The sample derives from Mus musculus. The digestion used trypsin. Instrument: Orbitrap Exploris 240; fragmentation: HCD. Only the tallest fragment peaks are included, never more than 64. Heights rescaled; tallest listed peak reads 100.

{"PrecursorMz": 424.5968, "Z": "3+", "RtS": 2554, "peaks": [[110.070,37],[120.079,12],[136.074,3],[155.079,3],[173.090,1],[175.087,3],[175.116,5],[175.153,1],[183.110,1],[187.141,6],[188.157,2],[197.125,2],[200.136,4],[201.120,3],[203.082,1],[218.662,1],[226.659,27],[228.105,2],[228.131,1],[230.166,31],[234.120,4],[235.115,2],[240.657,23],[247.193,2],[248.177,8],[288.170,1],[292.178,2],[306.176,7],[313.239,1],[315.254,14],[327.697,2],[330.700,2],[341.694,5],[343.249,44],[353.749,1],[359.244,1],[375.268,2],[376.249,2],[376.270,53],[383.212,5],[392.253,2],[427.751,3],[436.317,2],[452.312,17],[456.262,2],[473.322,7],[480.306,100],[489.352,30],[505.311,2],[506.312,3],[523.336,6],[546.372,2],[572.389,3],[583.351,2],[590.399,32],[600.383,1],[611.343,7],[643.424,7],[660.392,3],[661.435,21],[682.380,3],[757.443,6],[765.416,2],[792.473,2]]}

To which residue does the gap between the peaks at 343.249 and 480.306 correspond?
The observed gap, 137.057, agrees with the residue mass of histidine (H), 137.059.

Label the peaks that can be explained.
110.070 [H immonium], 155.079 [int(AT-H2O)], 173.090 [int(AT)], 175.087 [int(MA-CO)], 203.082 [int(MA)], 230.166 [tag ion], 240.657 [b2++], 306.176 [b3++], 315.254 [a1], 341.694 [b4++], 343.249 [b1], 359.244 [y1-NH3], 376.270 [y1], 383.212 [b5-H2O++], 452.312 [a2], 456.262 [y6-H2O++], 480.306 [b2], 489.352 [y2], 572.389 [y3-H2O], 583.351 [a3], 590.399 [y3], 611.343 [b3], 643.424 [y4-H2O], 661.435 [y4], 682.380 [b4], 765.416 [b5-H2O], 792.473 [y5]

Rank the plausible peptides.
[TMT6plex]-LHMATLK[TMT6plex]
How sure: 99%